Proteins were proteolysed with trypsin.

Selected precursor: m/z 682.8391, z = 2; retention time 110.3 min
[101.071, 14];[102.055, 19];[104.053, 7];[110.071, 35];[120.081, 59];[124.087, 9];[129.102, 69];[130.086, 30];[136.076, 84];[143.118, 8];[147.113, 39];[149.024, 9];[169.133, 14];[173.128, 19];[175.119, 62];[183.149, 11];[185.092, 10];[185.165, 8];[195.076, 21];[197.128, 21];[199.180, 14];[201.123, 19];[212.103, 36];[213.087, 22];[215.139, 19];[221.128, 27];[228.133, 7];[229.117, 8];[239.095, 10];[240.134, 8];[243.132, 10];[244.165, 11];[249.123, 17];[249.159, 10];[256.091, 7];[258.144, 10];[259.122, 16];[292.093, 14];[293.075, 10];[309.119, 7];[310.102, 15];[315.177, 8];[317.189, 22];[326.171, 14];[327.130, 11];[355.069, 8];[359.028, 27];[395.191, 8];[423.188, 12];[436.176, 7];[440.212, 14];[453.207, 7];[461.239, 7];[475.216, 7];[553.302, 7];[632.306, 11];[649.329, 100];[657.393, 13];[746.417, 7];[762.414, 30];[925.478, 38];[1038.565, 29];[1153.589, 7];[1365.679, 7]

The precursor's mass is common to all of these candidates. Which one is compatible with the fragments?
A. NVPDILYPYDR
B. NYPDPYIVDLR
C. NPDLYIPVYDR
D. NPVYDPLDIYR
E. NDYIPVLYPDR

Candidate C.

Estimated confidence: probable, 90%
Fragment annotation: 175.119 [y1], 453.207 [y3], 649.329 [y5], 762.414 [y6], 925.478 [y7], 1038.565 [y8], 1153.589 [y9], 212.103 [b2], 327.130 [b3], 440.212 [b4], 632.306 [y5-NH3], 195.076 [b2-NH3], 309.119 [b3-H2O], 310.102 [b3-NH3], 423.188 [b4-NH3], 326.171 [internal-PDL], 475.216 [internal-PVYD], 136.076 [Y immonium]